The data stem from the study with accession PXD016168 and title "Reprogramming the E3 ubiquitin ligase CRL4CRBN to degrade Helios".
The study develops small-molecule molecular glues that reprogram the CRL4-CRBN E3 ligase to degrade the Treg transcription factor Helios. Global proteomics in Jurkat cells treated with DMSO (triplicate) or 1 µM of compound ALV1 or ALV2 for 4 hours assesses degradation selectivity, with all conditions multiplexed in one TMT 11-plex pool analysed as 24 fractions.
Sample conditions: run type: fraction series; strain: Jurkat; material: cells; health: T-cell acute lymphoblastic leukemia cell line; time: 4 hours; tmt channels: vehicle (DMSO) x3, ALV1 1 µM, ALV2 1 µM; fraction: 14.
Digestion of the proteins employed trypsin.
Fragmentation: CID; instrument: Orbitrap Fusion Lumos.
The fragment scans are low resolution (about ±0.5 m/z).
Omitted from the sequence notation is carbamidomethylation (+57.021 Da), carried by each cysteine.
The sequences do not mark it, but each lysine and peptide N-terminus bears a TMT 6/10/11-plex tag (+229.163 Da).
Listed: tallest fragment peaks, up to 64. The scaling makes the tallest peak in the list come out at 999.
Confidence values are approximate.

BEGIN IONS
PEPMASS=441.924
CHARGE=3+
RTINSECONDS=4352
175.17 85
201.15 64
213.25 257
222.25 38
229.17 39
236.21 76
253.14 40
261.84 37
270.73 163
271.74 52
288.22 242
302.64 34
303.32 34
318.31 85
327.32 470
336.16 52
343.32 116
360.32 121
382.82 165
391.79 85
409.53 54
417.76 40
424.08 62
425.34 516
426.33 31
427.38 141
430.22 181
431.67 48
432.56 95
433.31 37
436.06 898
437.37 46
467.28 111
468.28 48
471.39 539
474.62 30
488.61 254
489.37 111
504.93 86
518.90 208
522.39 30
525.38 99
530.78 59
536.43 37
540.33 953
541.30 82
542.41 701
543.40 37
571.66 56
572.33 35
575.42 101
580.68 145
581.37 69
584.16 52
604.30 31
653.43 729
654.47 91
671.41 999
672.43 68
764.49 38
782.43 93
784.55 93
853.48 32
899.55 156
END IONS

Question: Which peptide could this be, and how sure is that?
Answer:
* LQAELDHLR - 99%

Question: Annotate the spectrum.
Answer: [(175.17, "y1"), (213.25, "y3^2+"), (270.73, "y4^2+"), (288.22, "y2"), (318.31, "y5-H2O^2+"), (327.32, "y5^2+"), (343.32, "b1"), (382.82, "y6-H2O^2+"), (391.79, "y6^2+"), (425.34, "y3"), (426.33, "y3 iso1"), (427.38, "y7^2+"), (436.06, "precursor-H2O^3+"), (471.39, "b2"), (518.90, "b7^2+"), (525.38, "b3-NH3"), (540.33, "y4"), (541.30, "y4 iso1"), (542.41, "b3"), (543.40, "b3 iso1"), (575.42, "b8^2+"), (653.43, "y5"), (654.47, "y5 iso1"), (671.41, "b4"), (672.43, "b4 iso1"), (764.49, "y6-H2O"), (782.43, "y6"), (784.55, "b5"), (853.48, "y7"), (899.55, "b6")]

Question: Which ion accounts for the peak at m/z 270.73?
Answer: The m/z 270.73 peak is y4^2+, meaning the last 4 residues (DHLR), charge 2+.

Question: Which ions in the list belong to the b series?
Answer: b1, b2, b3, b4, b5, b6, b7 and b8.

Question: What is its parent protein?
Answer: Genetic suppressor element 1 (GSE1, Q14687), residues 1189 to 1197.